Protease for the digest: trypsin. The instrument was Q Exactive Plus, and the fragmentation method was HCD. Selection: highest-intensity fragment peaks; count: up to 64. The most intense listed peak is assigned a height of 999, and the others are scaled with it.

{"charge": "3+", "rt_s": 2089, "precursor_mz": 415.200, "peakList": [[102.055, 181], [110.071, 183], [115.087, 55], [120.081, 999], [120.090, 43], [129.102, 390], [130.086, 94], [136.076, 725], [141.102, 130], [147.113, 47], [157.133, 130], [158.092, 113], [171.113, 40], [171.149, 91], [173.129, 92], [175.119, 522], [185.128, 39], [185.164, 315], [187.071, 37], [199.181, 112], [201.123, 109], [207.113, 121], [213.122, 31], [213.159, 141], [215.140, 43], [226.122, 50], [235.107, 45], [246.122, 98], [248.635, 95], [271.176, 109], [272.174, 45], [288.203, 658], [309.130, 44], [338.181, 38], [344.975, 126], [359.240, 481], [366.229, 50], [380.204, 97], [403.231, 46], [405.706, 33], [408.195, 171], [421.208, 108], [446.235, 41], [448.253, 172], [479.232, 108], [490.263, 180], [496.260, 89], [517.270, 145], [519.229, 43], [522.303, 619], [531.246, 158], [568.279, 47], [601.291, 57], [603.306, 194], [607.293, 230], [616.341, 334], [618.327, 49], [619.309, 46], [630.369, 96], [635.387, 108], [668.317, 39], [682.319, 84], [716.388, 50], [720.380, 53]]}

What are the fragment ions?
ion	m/z
y1	175.119
y2	288.203
y3	403.231
y4	490.263
y5	619.309
b3	421.208
b4	568.279
y1-NH3	158.092
y2-NH3	271.176
y5-H2O	601.291
b5-H2O	607.293
Imm-E	102.055
Imm-F	120.081
Imm-Y	136.076

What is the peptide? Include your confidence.
1. KYEFGESDLR (prob. 90%)
Likely also present: GGGHVAQIYAIR, charge 3, m/z 414.56; its peaks: b4 309.130, y3 359.240, y4 522.303, y5 635.387, b8 720.380